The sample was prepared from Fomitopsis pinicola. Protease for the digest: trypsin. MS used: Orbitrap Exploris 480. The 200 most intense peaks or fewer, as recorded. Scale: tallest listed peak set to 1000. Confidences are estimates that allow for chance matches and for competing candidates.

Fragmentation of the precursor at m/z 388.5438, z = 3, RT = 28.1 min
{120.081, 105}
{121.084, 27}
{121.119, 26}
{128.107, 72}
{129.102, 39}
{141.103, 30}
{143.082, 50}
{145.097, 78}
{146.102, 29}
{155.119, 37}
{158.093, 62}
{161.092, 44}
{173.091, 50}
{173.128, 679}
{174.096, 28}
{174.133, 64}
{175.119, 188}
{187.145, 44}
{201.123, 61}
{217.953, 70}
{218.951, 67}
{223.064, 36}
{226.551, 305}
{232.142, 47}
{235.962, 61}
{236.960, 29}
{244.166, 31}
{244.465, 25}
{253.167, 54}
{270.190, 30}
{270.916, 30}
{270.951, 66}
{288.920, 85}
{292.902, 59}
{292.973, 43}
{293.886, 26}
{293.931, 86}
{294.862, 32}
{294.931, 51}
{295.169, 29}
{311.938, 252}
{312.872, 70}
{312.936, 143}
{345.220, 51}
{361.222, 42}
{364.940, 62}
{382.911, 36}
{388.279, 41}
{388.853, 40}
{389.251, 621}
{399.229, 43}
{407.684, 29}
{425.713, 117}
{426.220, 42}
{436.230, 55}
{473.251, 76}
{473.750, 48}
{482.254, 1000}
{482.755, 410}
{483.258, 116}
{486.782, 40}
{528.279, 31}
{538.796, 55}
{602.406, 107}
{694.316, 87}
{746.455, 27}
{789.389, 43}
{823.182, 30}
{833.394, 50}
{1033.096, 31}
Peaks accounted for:
175.119,y1+ +R
232.142,y2+ +G
436.230,y4+ +GF
694.316,y6+ +EE
425.713,y7++ +R
482.254,y8++ +I
538.796,y9++ +I
201.123,b2+ +SI
158.093,y1-NH3+
833.394,y7-NH3+
473.251,y8-H2O++
173.128,a2+
270.190,int(IR)
528.279,int(IREE)
120.081,imm. F
121.084,imm. F 13C
174.133,a2+ 13C
473.750,y8-H2O++ 13C
482.755,y8++ 13C
483.258,y8++ 13C2
Interpretation: SIIREEGFGR
Estimated confidence: 0.99
Modifications: none
Chemical formula: C50H82N16O16
Intensity explained: 49%
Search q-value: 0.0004
Protein match: Mitochondrial carrier (FOMPIDRAFT_1030957, S8E284)